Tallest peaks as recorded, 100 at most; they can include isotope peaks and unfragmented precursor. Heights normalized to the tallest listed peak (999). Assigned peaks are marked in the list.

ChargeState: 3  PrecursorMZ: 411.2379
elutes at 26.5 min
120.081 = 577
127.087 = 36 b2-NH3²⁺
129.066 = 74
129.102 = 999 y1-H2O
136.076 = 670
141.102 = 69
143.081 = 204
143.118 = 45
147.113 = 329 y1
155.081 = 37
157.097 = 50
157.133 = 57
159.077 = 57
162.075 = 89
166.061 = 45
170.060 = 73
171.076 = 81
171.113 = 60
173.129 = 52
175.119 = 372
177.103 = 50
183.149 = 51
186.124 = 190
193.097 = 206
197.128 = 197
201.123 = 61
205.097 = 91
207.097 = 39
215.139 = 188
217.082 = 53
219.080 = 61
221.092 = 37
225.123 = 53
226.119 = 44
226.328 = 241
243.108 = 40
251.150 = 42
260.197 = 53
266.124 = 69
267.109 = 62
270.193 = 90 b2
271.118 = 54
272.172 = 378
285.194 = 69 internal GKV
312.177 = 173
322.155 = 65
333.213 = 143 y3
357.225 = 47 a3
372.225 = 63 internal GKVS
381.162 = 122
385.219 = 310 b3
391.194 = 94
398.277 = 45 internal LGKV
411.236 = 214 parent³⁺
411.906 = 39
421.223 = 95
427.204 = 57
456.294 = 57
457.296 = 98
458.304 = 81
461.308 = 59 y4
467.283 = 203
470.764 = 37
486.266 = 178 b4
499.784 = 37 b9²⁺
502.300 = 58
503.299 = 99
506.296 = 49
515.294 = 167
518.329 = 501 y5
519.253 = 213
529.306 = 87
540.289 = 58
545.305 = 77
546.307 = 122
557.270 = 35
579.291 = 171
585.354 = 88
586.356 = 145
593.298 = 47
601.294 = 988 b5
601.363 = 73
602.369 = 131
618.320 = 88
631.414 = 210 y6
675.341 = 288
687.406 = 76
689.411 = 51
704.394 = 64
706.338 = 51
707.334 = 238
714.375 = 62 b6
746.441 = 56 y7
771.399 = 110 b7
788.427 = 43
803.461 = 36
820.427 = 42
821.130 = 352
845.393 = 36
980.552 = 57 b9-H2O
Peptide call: RIDTDLGKVSK
ID confidence: high
Modifications: none
Molecular formula: C52H94N16O18
Monoisotopic mass: 1230.6932 Da
Error: -1.1 ppm
Cleavages seen: 9 of 10
Precursor neutral mass: 1230.692 Da

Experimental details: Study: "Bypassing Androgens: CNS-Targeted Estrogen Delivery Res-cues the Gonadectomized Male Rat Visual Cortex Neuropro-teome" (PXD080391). Sampled organism(s): Rattus norvegicus. Sample details: strain: Brown Norway; material: visual cortex. Enzymatic digestion was performed using trypsin. Spectra were acquired on Orbitrap Exploris 480.